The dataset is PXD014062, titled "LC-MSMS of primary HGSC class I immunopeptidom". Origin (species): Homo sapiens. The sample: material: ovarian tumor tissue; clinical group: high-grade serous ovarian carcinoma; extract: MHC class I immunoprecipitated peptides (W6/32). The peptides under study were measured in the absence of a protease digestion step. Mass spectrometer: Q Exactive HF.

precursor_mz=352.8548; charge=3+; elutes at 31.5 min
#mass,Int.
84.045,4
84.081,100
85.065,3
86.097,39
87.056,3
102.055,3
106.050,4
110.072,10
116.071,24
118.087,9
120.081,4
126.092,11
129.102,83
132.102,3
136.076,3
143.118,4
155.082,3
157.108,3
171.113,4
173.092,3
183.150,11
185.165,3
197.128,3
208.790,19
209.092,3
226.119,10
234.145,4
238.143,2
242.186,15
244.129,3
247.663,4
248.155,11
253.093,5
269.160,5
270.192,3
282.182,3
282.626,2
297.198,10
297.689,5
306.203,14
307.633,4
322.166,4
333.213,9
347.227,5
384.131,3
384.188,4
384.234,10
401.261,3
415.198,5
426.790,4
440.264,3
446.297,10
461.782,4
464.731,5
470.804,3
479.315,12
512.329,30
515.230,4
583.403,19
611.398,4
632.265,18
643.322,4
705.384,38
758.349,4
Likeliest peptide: KVADKMDHL (0.90)
Formula: C45H77N13O14S
Precursor mass error: -0.8 ppm
Matched intensity: 28%
Bonds covered: 8 of 8
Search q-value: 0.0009
Precursor neutral mass: 1055.543 Da
Order taken from the database: none
Identified fragments: imm(K-NH3) at 84.081, imm(L/I) at 86.097, imm(H) at 110.072, y1 at 132.102, y2 at 269.160, b3-NH3 at 282.182, y5++ at 322.166, y3 at 384.188, y7++ at 415.198, y8++ at 464.731, y4 at 515.230, y5 at 643.322, y6 at 758.349